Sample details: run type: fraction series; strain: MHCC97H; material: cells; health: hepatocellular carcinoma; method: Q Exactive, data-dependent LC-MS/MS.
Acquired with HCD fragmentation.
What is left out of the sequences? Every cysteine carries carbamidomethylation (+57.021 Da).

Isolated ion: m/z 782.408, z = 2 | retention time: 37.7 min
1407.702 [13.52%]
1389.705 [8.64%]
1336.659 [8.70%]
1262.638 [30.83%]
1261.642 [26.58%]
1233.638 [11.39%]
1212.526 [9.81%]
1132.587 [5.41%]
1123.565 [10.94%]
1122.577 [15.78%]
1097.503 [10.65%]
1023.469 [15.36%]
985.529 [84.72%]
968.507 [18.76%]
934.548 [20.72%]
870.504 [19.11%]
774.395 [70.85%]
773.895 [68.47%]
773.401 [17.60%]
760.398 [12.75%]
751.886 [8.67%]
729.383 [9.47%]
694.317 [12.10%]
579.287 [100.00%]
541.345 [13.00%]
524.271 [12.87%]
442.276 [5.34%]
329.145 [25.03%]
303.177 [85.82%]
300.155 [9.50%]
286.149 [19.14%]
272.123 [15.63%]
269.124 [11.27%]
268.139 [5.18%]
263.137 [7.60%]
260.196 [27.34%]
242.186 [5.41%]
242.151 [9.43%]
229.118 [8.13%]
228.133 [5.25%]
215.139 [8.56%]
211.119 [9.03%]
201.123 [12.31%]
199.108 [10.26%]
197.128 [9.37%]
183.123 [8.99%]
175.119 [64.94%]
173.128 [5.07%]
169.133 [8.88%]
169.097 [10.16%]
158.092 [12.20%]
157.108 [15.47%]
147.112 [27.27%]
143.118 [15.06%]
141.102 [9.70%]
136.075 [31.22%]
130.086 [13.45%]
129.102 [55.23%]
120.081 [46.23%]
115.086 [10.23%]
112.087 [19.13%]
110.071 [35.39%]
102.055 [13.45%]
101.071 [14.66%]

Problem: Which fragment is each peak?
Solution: {"immonium Q": 101.071, "immonium E": 102.055, "immonium R-NH3": 112.087, "immonium F": 120.081, "y1-H2O": 157.108, "y1-NH3": 158.092, "internal-SL-CO": 173.128, "y1": 175.119, "internal-TI-H2O": 197.128, "internal-SL": 201.123, "b2-NH3": 211.119, "internal-TI": 215.139, "y2-NH3": 286.149, "y2": 303.177, "b4": 442.276, "b5": 541.345, "y4": 579.287, "y5": 694.317, "precursor-H2O++": 773.401, "precursor-NH3++": 773.895, "precursor-NH3++ isotope": 774.395, "b8": 870.504, "b9-NH3": 968.507, "b9": 985.529, "y8": 1023.469, "b10": 1132.587, "a11": 1233.638, "b11": 1261.642, "b11 isotope": 1262.638, "y11": 1336.659, "b12": 1389.705, "y12": 1407.702}

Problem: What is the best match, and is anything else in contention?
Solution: {"RATIVSLEDFEQR": "confident"}